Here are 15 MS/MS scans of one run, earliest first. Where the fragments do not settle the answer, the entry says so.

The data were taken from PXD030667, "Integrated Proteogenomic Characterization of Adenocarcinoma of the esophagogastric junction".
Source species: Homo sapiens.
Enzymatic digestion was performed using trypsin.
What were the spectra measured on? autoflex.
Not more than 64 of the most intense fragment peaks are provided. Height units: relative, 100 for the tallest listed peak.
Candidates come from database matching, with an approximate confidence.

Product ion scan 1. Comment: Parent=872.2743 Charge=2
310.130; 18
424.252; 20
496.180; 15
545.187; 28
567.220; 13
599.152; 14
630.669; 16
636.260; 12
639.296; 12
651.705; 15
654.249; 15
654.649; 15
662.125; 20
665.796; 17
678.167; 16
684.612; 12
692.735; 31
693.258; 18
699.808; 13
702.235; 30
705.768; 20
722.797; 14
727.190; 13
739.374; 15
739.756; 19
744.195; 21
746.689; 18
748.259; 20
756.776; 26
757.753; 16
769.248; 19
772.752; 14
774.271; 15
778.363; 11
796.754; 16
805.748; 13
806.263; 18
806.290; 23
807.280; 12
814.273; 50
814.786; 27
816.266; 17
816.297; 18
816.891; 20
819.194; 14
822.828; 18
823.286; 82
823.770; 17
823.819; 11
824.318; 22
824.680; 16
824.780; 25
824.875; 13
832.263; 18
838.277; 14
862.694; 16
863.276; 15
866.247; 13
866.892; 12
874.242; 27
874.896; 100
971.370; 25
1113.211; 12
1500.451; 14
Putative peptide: NESS(+79.97)NAS(+79.97)EEEAC(+57.02)EK
Conf.: very low
Runners-up: NES(+79.97)SNAS(+79.97)EEEAC(+57.02)EK - very low
Positional isomers that this scan does not fully resolve.
Neutral mass: 1742.534 Da
Explained peaks (first sequence):
- precursor-H3PO4++, 823.286
- y13-H2O++, 806.263
- precursor-H2O++, 863.276
- y12, 1500.451
- y5, 636.260

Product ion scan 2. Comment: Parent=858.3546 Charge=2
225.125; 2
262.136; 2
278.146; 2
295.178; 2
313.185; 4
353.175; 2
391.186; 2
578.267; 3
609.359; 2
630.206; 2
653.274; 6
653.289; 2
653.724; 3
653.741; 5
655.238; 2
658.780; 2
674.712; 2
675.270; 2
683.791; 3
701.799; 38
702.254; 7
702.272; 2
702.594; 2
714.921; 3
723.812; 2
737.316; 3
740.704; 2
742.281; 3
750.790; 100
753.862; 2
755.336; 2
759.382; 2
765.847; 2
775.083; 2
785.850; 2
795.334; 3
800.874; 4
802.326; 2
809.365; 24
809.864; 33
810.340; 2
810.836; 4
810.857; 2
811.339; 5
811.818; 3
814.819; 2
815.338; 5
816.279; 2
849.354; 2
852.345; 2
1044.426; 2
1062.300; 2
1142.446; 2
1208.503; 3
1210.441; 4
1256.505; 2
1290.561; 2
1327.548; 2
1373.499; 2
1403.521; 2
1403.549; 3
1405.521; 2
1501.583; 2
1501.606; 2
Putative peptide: SKPPPTYES(+79.97)EEEDK
Conf.: fairly high
Runners-up: SKPPPT(+79.97)YESEEEDK - very low
Positional isomers that this scan does not fully resolve.
Modified residues: phosphorylation on S9
Elemental formula: C70H107N16O32P
Neutral mass: 1714.695 Da
Explained peaks (first sequence):
- y12++, 750.790
- y12-H3PO4++, 701.799
- precursor-H3PO4++ isotope, 809.864
- precursor-H3PO4++, 809.365
- y11-H3PO4++, 653.274
- y10++, 653.741
- b3, 313.185
- y10-H3PO4, 1208.503
- y12-NH3++, 742.281
- y3, 391.186
- y6, 816.279
- precursor-H2O++, 849.354
- b3-H2O, 295.178
- y11++, 702.272
- y13-H3PO4++, 765.847
- y2, 262.136
- y11, 1403.521

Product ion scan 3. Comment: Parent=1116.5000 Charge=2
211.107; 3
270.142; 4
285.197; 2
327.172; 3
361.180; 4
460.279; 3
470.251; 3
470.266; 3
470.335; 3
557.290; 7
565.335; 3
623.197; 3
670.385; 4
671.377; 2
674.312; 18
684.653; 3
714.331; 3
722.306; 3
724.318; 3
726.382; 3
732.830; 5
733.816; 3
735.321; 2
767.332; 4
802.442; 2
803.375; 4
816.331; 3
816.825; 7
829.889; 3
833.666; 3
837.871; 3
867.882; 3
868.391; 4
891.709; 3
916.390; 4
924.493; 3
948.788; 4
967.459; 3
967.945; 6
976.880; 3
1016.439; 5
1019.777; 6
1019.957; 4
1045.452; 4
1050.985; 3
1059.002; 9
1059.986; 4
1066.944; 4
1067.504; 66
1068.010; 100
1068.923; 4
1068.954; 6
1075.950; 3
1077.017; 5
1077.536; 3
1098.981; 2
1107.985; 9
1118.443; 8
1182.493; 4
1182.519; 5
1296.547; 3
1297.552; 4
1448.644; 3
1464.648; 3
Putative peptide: LSSLSLS(+79.97)PANHENQPSEGER
Conf.: fairly high
Modified residues: phosphorylation on S7
Elemental formula: C88H143N28O38P
Neutral mass: 2230.985 Da
Explained peaks:
- precursor-H3PO4++ isotope, 1068.010
- precursor-H3PO4++, 1067.504
- y6, 674.312
- precursor-NH3++, 1107.985
- y18++, 1016.439
- y10, 1182.519
- y13++, 732.830
- y3, 361.180
- y9, 1045.452
- y16++, 916.390
- b7-H3PO4, 670.385
- y11 isotope, 1297.552
- b3-H2O, 270.142
- y14-H3PO4++, 767.332
- b5-H2O, 470.266
- y11, 1296.547
- y18-H3PO4++, 967.459
- y14++, 816.331
- y13-NH3++, 724.318
- y13, 1464.648

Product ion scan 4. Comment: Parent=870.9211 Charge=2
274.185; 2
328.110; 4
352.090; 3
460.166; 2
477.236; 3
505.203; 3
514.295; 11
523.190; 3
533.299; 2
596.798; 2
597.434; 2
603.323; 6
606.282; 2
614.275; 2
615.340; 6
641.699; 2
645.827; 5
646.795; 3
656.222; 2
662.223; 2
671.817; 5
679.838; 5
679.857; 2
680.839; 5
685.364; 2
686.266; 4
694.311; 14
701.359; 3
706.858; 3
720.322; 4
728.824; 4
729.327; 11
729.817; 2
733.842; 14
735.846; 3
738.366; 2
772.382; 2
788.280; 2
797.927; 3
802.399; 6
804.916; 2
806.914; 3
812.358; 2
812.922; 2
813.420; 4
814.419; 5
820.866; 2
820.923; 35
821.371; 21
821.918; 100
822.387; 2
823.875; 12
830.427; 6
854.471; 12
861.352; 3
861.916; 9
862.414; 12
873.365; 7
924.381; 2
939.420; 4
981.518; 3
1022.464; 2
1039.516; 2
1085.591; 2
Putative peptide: RSSGTS(+79.97)GLLPVEQSSR
Conf.: very low
Runners-up: RS(+79.97)SGTSGLLPVEQSSR - very low; RSS(+79.97)GTSGLLPVEQSSR - very low; RSSGT(+79.97)SGLLPVEQSSR - very low
Positional isomers that this scan does not fully resolve.
Neutral mass: 1739.828 Da
Explained peaks (first sequence):
- precursor-H3PO4++, 821.918
- precursor-NH3++, 862.414
- precursor-H2O++, 861.916
- y7, 802.399
- b9, 939.420
- y4, 477.236
- y10, 1085.591
- b6, 656.222
- y5, 606.282

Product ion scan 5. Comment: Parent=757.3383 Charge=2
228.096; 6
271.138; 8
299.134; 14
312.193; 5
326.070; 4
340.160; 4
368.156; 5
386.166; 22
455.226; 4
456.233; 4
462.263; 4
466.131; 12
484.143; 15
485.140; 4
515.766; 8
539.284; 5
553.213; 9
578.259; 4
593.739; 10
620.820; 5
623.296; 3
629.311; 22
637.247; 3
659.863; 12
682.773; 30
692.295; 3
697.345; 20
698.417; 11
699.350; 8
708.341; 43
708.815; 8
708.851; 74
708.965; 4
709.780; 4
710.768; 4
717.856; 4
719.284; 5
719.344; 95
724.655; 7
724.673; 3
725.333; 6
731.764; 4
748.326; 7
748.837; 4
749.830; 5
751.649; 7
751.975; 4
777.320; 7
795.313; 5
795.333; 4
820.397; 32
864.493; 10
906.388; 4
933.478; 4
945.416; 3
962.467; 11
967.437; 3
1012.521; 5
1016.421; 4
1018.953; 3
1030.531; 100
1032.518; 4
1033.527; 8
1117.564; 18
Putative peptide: SAS(+79.97)ASPLTPC(+57.02)SVTR
Conf.: fairly high
Runners-up: S(+79.97)ASASPLTPC(+57.02)SVTR - very low
Positional isomers that this scan does not fully resolve.
Modified residues: phosphorylation on S3 and carbamidomethylation on C10
Elemental formula: C58H101N18O25PS
Neutral mass: 1512.662 Da
Explained peaks (first sequence):
- y9, 1030.531
- y6, 719.344
- precursor-H3PO4++, 708.341
- y7, 820.397
- y12-H3PO4++, 629.311
- b5-H3PO4, 386.166
- b8-H3PO4, 697.345
- y10, 1117.564
- b5, 484.143
- b4-H3PO4, 299.134
- b5-H2O, 466.131
- y9++, 515.766
- precursor-H2O++, 748.326
- b8-H2O, 777.320
- b3-H3PO4, 228.096
- int(PLT), 312.193
- y9-H2O, 1012.521
- b8, 795.333
- precursor-NH3++, 748.837
- y8, 933.478
- y4, 462.263
- b3, 326.070

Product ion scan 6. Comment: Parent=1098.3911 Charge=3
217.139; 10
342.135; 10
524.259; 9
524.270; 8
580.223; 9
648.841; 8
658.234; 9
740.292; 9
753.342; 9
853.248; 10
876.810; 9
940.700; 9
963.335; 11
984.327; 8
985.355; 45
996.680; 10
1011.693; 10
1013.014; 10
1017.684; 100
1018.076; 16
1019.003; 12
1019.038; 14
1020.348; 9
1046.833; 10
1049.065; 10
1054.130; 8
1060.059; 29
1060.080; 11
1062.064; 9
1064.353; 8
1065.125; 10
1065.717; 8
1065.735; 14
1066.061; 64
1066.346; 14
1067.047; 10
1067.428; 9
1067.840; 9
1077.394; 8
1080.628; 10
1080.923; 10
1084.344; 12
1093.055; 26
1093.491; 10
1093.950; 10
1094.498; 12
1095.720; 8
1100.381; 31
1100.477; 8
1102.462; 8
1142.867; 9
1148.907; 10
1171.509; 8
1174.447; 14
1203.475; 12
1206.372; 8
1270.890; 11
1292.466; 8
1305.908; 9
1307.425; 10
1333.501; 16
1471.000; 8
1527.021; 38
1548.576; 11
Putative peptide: EIPEDVDM(+15.99)EEEKES(+79.97)EDS(+79.97)DEENDFTEK
Conf.: low
Neutral mass: 3292.151 Da
Explained peaks:
- y24+++, 1017.684
- precursor-H3PO4+++, 1065.735
- b17++, 1084.344
- b10, 1203.475
- y6, 753.342
- y20++, 1305.908
- y4, 524.270

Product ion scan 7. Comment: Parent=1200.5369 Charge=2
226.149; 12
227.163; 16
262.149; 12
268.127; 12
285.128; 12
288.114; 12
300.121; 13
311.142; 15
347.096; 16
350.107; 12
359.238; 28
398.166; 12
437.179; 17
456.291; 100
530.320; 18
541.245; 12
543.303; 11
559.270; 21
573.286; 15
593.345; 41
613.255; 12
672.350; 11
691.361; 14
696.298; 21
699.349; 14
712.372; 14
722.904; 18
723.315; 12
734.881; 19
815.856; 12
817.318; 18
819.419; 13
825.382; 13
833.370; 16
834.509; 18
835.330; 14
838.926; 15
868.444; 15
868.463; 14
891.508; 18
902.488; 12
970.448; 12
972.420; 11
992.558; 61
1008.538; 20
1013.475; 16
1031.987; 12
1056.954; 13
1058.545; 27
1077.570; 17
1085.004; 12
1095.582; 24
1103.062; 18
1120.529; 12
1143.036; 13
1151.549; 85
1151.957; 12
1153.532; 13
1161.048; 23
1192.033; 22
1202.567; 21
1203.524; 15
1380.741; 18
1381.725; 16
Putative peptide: YLC(+57.02)EGTES(+79.97)PYQTGQLHPAIR
Conf.: fairly high
Runners-up: YLC(+57.02)EGT(+79.97)ESPYQTGQLHPAIR - very low
Positional isomers that this scan does not fully resolve.
Modified residues: carbamidomethylation on C3 and phosphorylation on S8
Elemental formula: C101H155N28O36PS
Neutral mass: 2399.059 Da
Explained peaks (first sequence):
- y4, 456.291
- precursor-H3PO4++, 1151.549
- y9, 992.558
- y5, 593.345
- y3, 359.238
- precursor-NH3++, 1192.033
- y8, 891.508
- y7, 834.509
- y12, 1380.741
- b3, 437.179
- y18-H3PO4++, 1013.475
- b7-H2O, 835.330
- b18++, 1056.954
- b17-H3PO4++, 972.420

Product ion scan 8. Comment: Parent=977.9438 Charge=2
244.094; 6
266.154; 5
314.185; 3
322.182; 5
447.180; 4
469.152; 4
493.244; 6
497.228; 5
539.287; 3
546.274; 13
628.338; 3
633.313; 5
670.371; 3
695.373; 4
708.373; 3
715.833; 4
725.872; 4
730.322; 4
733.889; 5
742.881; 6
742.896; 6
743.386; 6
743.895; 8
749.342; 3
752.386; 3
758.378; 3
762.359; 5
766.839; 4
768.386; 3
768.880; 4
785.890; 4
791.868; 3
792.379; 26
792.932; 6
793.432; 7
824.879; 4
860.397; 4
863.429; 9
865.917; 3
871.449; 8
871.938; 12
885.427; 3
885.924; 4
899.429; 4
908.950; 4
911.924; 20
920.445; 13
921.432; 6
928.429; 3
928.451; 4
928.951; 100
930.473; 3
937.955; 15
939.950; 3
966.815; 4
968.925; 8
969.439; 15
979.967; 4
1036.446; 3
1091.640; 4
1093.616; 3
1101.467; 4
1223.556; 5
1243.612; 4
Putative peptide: DQEPGAFIIRDS(+79.97)HSFR
Conf.: fairly high
Runners-up: DQEPGAFIIRDSHS(+79.97)FR - very low
Positional isomers that this scan does not fully resolve.
Modified residues: phosphorylation on S12
Elemental formula: C82H124N25O29P
Neutral mass: 1953.873 Da
Explained peaks (first sequence):
- precursor-H3PO4++, 928.951
- y15-NH3++, 911.924
- precursor-NH3++, 969.439
- y4, 546.274
- y15++, 920.445
- y15-H3PO4++, 871.449
- precursor-H2O++, 968.925
- y13-H3PO4++, 742.896
- b2, 244.094
- y2, 322.182
- y6-H3PO4, 730.322
- y13++, 791.868

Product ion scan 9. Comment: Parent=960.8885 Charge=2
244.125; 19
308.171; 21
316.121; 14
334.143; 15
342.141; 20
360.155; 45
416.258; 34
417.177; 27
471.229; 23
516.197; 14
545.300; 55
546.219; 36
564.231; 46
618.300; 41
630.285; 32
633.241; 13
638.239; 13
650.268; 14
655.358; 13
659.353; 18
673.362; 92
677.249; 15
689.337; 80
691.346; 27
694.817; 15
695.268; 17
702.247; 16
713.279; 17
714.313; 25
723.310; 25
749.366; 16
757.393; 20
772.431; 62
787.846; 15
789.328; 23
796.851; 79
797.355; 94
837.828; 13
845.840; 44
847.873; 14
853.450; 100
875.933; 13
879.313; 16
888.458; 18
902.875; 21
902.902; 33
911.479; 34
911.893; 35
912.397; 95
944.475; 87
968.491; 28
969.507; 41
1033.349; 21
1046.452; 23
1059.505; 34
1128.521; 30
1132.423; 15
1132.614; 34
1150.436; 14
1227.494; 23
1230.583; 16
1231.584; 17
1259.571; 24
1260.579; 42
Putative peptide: ETFGEMS(+79.97)DGDVQEQLR
Conf.: high
Modified residues: phosphorylation on S7
Elemental formula: C75H118N21O34PS
Neutral mass: 1919.762 Da
Explained peaks:
- y14-H3PO4++ isotope, 797.355
- y5, 673.362
- y8, 944.475
- y14-H3PO4++, 796.851
- y6, 772.431
- y4, 545.300
- b5, 564.231
- b3-H2O, 360.155
- y14++, 845.840
- b5-H2O, 546.219
- precursor-H3PO4++, 911.893
- y9, 1059.505
- y3, 416.258
- y11-H3PO4++, 630.285
- y10-H3PO4, 1128.521
- b4-H2O, 417.177
- y13-H3PO4++, 723.310
- y11-H3PO4, 1259.571
- b6, 695.268
- b8-H3PO4, 879.313
- y12-H3PO4++, 694.817
- b6-H2O, 677.249
- b11-H3PO4, 1150.436
- y5-H2O, 655.358

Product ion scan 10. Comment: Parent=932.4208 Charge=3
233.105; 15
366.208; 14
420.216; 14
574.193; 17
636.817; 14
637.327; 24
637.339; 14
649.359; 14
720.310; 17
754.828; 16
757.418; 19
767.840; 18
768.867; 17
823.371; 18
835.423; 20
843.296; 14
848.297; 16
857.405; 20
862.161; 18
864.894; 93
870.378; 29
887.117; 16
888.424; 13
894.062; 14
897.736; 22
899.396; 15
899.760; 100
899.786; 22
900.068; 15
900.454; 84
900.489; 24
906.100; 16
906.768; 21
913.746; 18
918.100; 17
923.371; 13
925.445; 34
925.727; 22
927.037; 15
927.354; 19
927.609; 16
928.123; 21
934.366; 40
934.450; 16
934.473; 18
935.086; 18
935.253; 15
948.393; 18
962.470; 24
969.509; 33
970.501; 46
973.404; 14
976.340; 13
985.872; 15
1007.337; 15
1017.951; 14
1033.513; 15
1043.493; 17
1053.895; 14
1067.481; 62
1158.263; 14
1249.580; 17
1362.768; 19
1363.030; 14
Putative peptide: ISESVLRDS(+79.97)PPPHEDYEDEVFVR
Conf.: low
Runners-up: IS(+79.97)ESVLRDSPPPHEDYEDEVFVR - very low; ISES(+79.97)VLRDSPPPHEDYEDEVFVR - very low
Positional isomers that this scan does not fully resolve.
Neutral mass: 2794.241 Da
Explained peaks (first sequence):
- precursor-H3PO4+++, 899.760
- y14++, 864.894
- b9, 1067.481
- b9-H3PO4, 969.509
- b15++, 870.378
- b8, 900.489
- y12++, 767.840
- y15++, 948.393
- y15-H3PO4++, 899.396
- y5, 649.359

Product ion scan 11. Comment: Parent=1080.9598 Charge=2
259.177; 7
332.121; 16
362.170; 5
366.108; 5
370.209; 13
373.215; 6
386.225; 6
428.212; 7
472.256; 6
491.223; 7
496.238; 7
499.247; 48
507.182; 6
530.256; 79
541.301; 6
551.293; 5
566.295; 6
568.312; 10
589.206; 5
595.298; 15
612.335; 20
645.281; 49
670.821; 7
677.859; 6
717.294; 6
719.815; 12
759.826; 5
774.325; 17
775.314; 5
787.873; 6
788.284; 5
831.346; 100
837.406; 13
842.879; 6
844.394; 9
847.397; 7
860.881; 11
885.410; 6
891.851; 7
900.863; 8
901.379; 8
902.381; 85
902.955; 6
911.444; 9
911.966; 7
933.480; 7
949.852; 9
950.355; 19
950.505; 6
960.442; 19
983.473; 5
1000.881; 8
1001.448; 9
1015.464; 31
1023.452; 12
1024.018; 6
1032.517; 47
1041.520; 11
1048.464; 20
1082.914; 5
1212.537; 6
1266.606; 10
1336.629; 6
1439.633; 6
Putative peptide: AAVQELS(+79.97)SS(+79.97)ILAGEDPEER
Conf.: low
Runners-up: AAVQELS(+79.97)S(+79.97)SILAGEDPEER - very low; AAVQELSS(+79.97)S(+79.97)ILAGEDPEER - very low
Positional isomers that this scan does not fully resolve.
Neutral mass: 2159.905 Da
Explained peaks (first sequence):
- y7, 831.346
- y8, 902.381
- y4, 530.256
- y5, 645.281
- b5, 499.247
- y9, 1015.464
- b6, 612.335
- b10-H3PO4, 1048.464
- y6, 774.325
- b4, 370.209
- int(AVQE), 428.212

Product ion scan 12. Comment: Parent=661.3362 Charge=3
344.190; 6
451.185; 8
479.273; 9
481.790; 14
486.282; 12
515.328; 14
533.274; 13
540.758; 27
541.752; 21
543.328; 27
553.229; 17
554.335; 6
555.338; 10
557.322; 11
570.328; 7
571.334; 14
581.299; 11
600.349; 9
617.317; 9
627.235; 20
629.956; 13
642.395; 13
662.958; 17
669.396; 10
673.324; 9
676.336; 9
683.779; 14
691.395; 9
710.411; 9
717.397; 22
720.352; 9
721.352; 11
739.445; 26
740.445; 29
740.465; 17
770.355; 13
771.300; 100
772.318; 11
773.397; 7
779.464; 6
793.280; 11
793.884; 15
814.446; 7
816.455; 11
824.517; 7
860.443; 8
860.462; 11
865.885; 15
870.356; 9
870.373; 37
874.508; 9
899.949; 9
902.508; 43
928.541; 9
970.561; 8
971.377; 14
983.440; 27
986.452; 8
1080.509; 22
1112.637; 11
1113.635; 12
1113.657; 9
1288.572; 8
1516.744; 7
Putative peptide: GKPIFPVYPLVGSSS(+79.97)PTR
Conf.: low
Runners-up: GKPIFPVYPLVGSS(+79.97)SPTR - very low; GKPIFPVYPLVGS(+79.97)SSPTR - very low
Positional isomers that this scan does not fully resolve.
Neutral mass: 1980.987 Da
Explained peaks (first sequence):
- y7, 771.300
- b8, 902.508
- y8, 870.373
- b5, 543.328
- y9, 983.440
- y10++, 540.758
- b7, 739.445
- y10, 1080.509
- int(PIFPVY), 717.397
- y14++, 793.884
- b10 isotope, 1113.635
- b10, 1112.637
- b13-H2O++, 669.396
- y7-H3PO4, 673.324
- y13++, 720.352
- int(PVYPL), 570.328
- int(PIFPV), 554.335

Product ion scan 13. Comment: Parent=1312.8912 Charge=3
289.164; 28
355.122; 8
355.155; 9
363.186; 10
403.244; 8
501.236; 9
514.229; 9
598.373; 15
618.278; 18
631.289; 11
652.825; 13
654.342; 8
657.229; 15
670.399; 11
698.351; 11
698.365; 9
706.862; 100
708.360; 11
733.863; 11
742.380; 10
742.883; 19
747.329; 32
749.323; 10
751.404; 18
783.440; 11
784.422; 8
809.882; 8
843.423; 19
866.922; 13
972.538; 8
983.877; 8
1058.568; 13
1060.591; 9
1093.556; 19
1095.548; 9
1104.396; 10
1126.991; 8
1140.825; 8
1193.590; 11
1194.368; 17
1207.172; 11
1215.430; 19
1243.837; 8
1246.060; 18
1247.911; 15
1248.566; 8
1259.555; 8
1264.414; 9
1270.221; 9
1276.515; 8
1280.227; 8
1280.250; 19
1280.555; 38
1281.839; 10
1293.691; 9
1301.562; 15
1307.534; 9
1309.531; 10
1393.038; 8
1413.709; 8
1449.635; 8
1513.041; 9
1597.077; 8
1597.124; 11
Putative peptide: M(+15.99)LGT(+79.97)PEEAES(+79.97)SEDEAGPWILLSDDKGDHPPPPESK
Conf.: very low
Runners-up: M(+15.99)LGT(+79.97)PEEAESS(+79.97)EDEAGPWILLSDDKGDHPPPPESK - very low; M(+15.99)LGT(+79.97)PEEAESSEDEAGPWILLS(+79.97)DDKGDHPPPPESK - very low
Positional isomers that this scan does not fully resolve.
Neutral mass: 3935.652 Da
Explained peaks (first sequence):
- y7, 751.404
- y32+++, 1207.172
- y3, 363.186
- y6, 654.342
- y15++, 809.882
- precursor-H3PO4+++, 1280.227

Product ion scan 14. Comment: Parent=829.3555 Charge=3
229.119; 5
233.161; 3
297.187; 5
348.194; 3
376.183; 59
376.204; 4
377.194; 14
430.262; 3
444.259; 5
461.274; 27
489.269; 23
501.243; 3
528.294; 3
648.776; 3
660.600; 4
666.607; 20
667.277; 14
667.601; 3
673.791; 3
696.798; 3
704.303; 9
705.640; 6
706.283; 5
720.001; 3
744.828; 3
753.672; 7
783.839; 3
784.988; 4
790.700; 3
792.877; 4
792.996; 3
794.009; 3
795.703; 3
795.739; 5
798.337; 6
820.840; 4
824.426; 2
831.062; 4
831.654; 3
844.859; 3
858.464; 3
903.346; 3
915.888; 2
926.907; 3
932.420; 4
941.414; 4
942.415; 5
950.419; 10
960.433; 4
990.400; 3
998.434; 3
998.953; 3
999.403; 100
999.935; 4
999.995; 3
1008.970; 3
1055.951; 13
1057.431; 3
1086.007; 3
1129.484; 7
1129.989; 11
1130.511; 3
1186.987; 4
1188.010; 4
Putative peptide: LDFLPEMMVDHC(+57.02)SLNSS(+79.97)PVSK
Conf.: medium
Runners-up: LDFLPEMMVDHC(+57.02)SLNS(+79.97)SPVSK - very low
Positional isomers that this scan does not fully resolve.
Neutral mass: 2485.045 Da
Explained peaks (first sequence):
- y17++, 999.403
- b3, 376.183
- a4, 461.274
- b4, 489.269
- y6-NH3, 667.277
- y18++, 1055.951
- y19++ isotope, 1129.989
- y17-H3PO4++, 950.419
- y18+++, 704.303
- y19++, 1129.484
- y7, 798.337
- b2, 229.119
- y20++, 1186.987
- y14++, 820.840
- a3, 348.194
- y17-H2O++, 990.400
- y12-H2O++, 696.798
- b12++, 744.828
- y4, 430.262

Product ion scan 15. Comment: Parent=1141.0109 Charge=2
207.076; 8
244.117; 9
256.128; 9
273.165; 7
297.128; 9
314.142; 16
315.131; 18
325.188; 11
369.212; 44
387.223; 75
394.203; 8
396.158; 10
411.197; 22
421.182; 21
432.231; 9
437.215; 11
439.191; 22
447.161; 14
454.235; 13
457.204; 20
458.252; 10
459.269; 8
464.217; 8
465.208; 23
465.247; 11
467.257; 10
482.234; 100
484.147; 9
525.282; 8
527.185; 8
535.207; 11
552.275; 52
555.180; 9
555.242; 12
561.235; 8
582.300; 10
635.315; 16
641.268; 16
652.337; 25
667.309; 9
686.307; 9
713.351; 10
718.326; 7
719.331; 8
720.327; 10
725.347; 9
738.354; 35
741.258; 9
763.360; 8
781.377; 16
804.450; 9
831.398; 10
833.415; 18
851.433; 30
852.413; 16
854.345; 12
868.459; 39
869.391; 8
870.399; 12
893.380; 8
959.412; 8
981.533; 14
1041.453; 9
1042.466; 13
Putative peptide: S(+79.97)SSAAALWMEEGLPAQNAPGTL
Conf.: low
Runners-up: SSS(+79.97)AAALWMEEGLPAQNAPGTL - very low; SS(+79.97)SAAALWMEEGLPAQNAPGTL - very low
Positional isomers that this scan does not fully resolve.
Neutral mass: 2280.007 Da
Explained peaks (first sequence):
- int(PAQNA), 482.234
- y4, 387.223
- y4-H2O, 369.212
- y9, 868.459
- y9-NH3, 851.433
- int(PAQN), 411.197
- b6-H3PO4, 457.204
- b4-H3PO4, 315.131
- y10, 981.533
- b8, 854.345
- y5, 458.252
- int(PGT), 256.128
- b5, 484.147
- b6, 555.180
- a6, 527.185